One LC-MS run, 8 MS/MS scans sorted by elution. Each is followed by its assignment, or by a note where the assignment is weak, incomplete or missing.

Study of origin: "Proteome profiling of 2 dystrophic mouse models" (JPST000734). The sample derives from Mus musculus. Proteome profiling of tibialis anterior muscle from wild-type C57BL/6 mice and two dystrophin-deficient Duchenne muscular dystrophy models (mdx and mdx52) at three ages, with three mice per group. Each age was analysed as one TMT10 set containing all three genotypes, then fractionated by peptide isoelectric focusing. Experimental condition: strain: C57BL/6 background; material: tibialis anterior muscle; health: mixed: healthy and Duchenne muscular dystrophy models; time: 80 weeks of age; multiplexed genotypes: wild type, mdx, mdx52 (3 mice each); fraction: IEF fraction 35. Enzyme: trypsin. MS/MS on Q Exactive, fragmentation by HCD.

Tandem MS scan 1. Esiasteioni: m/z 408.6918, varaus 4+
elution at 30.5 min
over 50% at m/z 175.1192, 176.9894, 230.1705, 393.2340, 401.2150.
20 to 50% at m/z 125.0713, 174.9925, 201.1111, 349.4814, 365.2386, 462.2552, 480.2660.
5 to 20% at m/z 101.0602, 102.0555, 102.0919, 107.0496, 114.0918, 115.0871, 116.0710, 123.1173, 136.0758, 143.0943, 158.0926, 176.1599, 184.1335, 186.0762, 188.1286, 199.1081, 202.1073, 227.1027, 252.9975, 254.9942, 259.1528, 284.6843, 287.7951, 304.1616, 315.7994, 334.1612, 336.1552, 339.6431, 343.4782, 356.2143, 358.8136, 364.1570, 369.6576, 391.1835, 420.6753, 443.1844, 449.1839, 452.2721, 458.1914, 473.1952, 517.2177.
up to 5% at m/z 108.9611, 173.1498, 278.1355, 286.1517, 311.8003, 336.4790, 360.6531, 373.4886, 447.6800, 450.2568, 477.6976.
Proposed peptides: {"[TMT6plex]-YSTPSEGEIPER and a calcium ion in place of two protons (+37.947 Da), position not fixed by the fragments": "90%"}
Annotated peaks:
102.0555: Imm-E
136.0758: Imm-Y
158.0926: y1-NH3
175.1192: y1
199.1081: internal-TP
201.1111: y3 2+
227.1027: internal-PE
230.1705: tag ion
286.1517: y2-H2O
304.1616: y2
360.6531: y6-H2O 2+
365.2386: a1
369.6576: y6 2+
393.2340: b1
401.2150: y3
452.2721: a2
462.2552: b2-H2O
477.6976: y8 2+
480.2660: b2
517.2177: y9-H2O 2+

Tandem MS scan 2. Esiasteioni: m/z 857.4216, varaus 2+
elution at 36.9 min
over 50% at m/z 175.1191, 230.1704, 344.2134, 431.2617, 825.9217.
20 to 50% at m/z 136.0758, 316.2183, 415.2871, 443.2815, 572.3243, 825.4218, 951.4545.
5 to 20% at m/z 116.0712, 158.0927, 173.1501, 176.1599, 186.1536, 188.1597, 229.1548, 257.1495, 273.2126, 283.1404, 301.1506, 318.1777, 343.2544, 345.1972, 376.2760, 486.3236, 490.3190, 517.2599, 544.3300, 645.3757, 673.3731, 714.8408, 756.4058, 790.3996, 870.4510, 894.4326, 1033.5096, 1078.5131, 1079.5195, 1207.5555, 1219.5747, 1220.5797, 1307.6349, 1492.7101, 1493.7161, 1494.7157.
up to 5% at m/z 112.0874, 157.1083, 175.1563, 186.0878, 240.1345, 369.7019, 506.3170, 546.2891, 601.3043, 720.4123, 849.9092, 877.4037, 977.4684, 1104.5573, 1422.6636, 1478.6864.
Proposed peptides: {"[TMT6plex]-NVETM[Oxidation]NYADIE[Methyl]R": "90%"}
Molecular formula: C69[13C]4H117N18[15N]O26S | Error: +2.6 ppm | Bonds covered: 9 of 11 | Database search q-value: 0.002 | Order taken from the database: N6-A8
Annotated peaks:
112.0874: Imm-R-NH3
136.0758: Imm-Y
157.1083: y1-H2O
158.0927: y1-NH3
175.1191: y1
229.1548: internal-IE[Methyl]-CO
230.1704: tag ion
257.1495: internal-IE[Methyl]
301.1506: y2-NH3
316.2183: a1
318.1777: y2
344.2134: b1
415.2871: a2
431.2617: y3
443.2815: b2
544.3300: a3
546.2891: y4
572.3243: b3
645.3757: a4
673.3731: b4
756.4058: b5-CH4SO
825.4218: precursor-CH4SO 2+
825.9217: precursor-CH4SO 2+ isotope
870.4510: b6-CH4SO
877.4037: y7-NH3
894.4326: y7
977.4684: y8-CH4SO
1033.5096: b7-CH4SO
1078.5131: y9-CH4SO
1079.5195: y9-CH4SO isotope
1104.5573: b8-CH4SO
1207.5555: y10-CH4SO
1219.5747: b9-CH4SO
1220.5797: b9-CH4SO isotope

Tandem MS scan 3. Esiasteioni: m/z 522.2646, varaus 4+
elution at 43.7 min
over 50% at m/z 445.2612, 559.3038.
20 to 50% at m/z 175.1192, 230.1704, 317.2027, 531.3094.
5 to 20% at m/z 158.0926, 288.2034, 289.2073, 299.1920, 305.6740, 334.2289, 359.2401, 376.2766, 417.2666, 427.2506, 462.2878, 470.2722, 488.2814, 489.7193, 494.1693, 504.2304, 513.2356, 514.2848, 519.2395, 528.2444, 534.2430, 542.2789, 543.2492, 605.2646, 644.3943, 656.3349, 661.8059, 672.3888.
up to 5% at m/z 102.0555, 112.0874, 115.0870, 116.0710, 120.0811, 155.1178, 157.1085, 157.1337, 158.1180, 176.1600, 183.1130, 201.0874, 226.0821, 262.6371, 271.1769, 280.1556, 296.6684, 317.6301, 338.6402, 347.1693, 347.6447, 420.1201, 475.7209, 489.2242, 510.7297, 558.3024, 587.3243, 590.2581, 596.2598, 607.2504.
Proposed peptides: {"[TMT6plex]-SQNIITDSSSLNAEAIR + a calcium ion in place of two protons (+37.947 Da) (site open)": "90%"}
Annotated peaks:
112.0874: Imm-R-NH3
157.1085: y1-H2O
158.0926: y1-NH3
175.1192: y1
230.1704: tag ion
271.1769: y2-NH3
288.2034: y2
289.2073: a1
317.2027: b1
347.6447: y6-NH3 2+
359.2401: y3
417.2666: a2
427.2506: b2-H2O
445.2612: b2
531.3094: a3
534.2430: y10-H2O 2+
542.2789: b3-NH3
543.2492: y10 2+
559.3038: b3
644.3943: a4
672.3888: b4

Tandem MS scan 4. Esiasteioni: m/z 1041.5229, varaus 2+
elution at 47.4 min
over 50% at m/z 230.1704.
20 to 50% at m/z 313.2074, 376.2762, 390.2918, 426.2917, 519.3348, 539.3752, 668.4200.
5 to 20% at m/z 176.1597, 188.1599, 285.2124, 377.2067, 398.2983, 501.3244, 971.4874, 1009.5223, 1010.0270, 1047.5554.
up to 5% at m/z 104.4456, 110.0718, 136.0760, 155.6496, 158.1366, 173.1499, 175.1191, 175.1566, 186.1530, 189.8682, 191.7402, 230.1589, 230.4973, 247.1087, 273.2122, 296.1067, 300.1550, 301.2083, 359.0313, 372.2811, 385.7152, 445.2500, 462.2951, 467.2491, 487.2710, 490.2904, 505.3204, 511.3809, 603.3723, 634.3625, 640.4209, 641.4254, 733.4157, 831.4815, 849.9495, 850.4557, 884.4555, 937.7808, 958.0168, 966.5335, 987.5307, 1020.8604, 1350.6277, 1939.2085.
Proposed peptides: {"[TMT6plex]-M[Oxidation]LLEYTDSSYDE[Methyl]K[TMT6plex]": "90%"}
Molecular formula: C86[13C]8H146N16[15N]2O32S | Error: +1.5 ppm | Bonds covered: 9 of 12 | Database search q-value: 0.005 | Order taken from the database: Y5-D7, S9-Y10
Annotated peaks:
136.0760: Imm-Y
230.1704: tag ion
376.2762: y1
377.2067: b1
426.2917: b2-CH4SO
462.2951: a2
490.2904: b2
501.3244: y2-H2O
519.3348: y2
539.3752: b3-CH4SO
603.3723: b3
634.3625: y3
668.4200: b4-CH4SO
831.4815: b5-CH4SO
884.4555: y5
971.4874: y6
1009.5223: precursor-CH4SO 2+
1010.0270: precursor-CH4SO 2+ isotope
1047.5554: b7-CH4SO
1350.6277: y9

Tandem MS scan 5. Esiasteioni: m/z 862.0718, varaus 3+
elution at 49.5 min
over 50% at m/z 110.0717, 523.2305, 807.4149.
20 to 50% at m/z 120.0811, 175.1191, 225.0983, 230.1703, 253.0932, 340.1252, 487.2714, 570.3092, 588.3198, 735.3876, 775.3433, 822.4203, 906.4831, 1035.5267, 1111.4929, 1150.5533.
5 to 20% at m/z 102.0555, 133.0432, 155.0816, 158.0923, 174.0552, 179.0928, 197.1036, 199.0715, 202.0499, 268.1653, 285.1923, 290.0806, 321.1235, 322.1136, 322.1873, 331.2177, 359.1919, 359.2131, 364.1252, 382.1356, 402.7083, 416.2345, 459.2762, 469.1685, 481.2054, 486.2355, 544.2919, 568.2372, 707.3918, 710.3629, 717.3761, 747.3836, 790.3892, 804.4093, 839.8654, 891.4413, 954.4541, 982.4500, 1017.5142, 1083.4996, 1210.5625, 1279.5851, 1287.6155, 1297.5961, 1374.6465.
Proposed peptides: {"[TMT6plex]-EGATFSC[Carbamidomethyl]EVSHDEVPGLW[Dioxidation]FR": "90%"}
Molecular formula: C111[13C]4H167N28[15N]O37S | Error: +1.3 ppm | Bonds covered: 17 of 19 | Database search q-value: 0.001 | Order taken from the database: G16-W18
Annotated peaks:
102.0555: Imm-E
110.0717: Imm-H
120.0811: Imm-F
133.0432: Imm-C(cam)
155.0816: internal-PG
158.0923: y1-NH3
175.1191: y1
197.1036: internal-SH-CO
225.0983: internal-SH
230.1703: tag ion
253.0932: internal-HD
268.1653: internal-PGL
290.0806: internal-C[Carbamidomethyl]E
322.1136: internal-SHD-H2O
322.1873: y2
331.2177: a1
340.1252: internal-SHD
359.2131: b1
364.1252: internal-HDE-H2O
382.1356: internal-HDE
416.2345: b2
459.2762: a3
469.1685: internal-SHDE
481.2054: internal-HDEV
486.2355: internal-PGLW[Dioxidation]
487.2714: b3
523.2305: y3-NH3
570.3092: b4-H2O
588.3198: b4
707.3918: a5
710.3629: y5
717.3761: b5-H2O
735.3876: b5
775.3433: b12 2+
790.3892: y6-NH3
804.4093: b6-H2O
807.4149: y6
822.4203: b6
839.8654: b13 2+
906.4831: y7
954.4541: a7
982.4500: b7
1017.5142: y8-H2O
1035.5267: y8
1083.4996: a8
1111.4929: b8
1150.5533: y9
1210.5625: b9
1279.5851: b10-H2O
1287.6155: y10
1297.5961: b10
1374.6465: y11

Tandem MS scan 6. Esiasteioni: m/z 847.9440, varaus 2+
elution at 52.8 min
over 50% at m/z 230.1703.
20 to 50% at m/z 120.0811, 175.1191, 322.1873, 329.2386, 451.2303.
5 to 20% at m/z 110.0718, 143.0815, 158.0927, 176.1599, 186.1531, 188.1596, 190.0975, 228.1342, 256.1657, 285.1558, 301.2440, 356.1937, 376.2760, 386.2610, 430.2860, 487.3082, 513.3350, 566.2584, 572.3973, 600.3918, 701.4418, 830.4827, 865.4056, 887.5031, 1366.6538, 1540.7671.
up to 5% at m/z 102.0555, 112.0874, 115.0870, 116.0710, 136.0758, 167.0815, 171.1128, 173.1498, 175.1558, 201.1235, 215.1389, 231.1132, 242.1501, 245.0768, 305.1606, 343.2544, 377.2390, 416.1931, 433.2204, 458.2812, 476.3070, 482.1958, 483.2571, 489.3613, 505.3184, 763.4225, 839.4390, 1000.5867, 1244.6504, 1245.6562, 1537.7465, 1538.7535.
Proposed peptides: {"[TMT6plex]-VTGLTEGLEDEFR": "75%", "something unlisted": "25%"}
Annotated peaks:
102.0555: Imm-E
112.0874: Imm-R-NH3
120.0811: Imm-F
158.0927: y1-NH3
171.1128: internal-GL
175.1191: y1
215.1389: internal-LT
230.1703: tag ion
245.0768: internal-ED
301.2440: a1
305.1606: y2-NH3
322.1873: y2
329.2386: b1
430.2860: b2
433.2204: y3-H2O
451.2303: y3
487.3082: b3
566.2584: y4
572.3973: a4
600.3918: b4
701.4418: b5
830.4827: b6
839.4390: precursor-NH3 2+
865.4056: y7
887.5031: b7
1000.5867: b8
1244.6504: b10
1366.6538: y12

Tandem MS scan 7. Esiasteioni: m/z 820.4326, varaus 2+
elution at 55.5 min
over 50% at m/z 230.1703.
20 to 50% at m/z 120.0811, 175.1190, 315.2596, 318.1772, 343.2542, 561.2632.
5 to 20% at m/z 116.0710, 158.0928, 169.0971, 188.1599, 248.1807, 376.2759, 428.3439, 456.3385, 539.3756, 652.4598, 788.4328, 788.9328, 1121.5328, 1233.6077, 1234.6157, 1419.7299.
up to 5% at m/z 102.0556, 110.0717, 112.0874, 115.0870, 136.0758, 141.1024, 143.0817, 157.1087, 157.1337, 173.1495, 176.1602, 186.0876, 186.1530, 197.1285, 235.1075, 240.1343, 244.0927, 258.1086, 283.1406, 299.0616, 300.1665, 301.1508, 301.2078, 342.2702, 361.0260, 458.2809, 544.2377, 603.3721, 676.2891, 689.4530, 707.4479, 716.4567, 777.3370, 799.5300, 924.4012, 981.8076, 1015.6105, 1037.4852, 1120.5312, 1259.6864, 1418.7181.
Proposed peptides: {"[TMT6plex]-IIM[Oxidation]LFTDGGEE[Methyl]R": "90%"}
Molecular formula: C69[13C]4H119N16[15N]O23S | Error: +1.0 ppm | Bonds covered: 9 of 11 | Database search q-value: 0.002 | Order taken from the database: G8-E10
Annotated peaks:
102.0556: Imm-E
112.0874: Imm-R-NH3
120.0811: Imm-F
157.1087: y1-H2O
158.0928: y1-NH3
175.1190: y1
230.1703: tag ion
244.0927: internal-GGE
300.1665: y2-H2O
301.1508: y2-NH3
315.2596: a1
318.1772: y2
343.2542: b1
428.3439: a2
456.3385: b2
539.3756: b3-CH4SO
544.2377: y5-NH3
561.2632: y5
603.3721: b3
652.4598: b4-CH4SO
676.2891: y6
716.4567: b4
777.3370: y7
788.4328: precursor-CH4SO 2+
788.9328: precursor-CH4SO 2+ isotope
799.5300: b5-CH4SO
924.4012: y8
1037.4852: y9
1120.5312: y10-CH4SO
1233.6077: y11-CH4SO
1234.6157: y11-CH4SO isotope

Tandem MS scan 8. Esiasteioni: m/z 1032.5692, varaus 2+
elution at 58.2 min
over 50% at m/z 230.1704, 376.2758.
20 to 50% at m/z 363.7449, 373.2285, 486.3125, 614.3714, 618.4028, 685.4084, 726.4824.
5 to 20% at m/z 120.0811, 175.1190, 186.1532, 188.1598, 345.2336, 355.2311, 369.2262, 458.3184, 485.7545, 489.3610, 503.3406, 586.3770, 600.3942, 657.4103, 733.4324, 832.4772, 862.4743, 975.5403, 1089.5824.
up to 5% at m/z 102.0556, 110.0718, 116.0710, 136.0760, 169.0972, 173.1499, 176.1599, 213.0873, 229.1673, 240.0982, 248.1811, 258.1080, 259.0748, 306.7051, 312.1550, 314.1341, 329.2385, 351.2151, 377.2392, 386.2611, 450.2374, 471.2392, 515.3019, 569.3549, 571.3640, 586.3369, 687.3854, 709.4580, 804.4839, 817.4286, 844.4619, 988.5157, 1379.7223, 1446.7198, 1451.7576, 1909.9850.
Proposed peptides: {"[TMT6plex]-E[Methyl]LQAFE[Methyl]NIEDEIK[TMT6plex]": "90%"}
Molecular formula: C87[13C]8H152N18[15N]2O30 | Error: +2.2 ppm | Bonds covered: 12 of 12 | Order taken from the database: none
Annotated peaks:
102.0556: Imm-E
120.0811: Imm-F
230.1704: tag ion
240.0982: internal-E[Methyl]N-H2O
258.1080: internal-E[Methyl]N
345.2336: a1
373.2285: b1
376.2758: y1
458.3184: a2
486.3125: b2
489.3610: y2
586.3770: a3
600.3942: y3-H2O
614.3714: b3
618.4028: y3
657.4103: a4
685.4084: b4
733.4324: y4
804.4839: a5
832.4772: b5
844.4619: y5-H2O
862.4743: y5
975.5403: b6
1089.5824: b7
1379.7223: y9
1446.7198: b10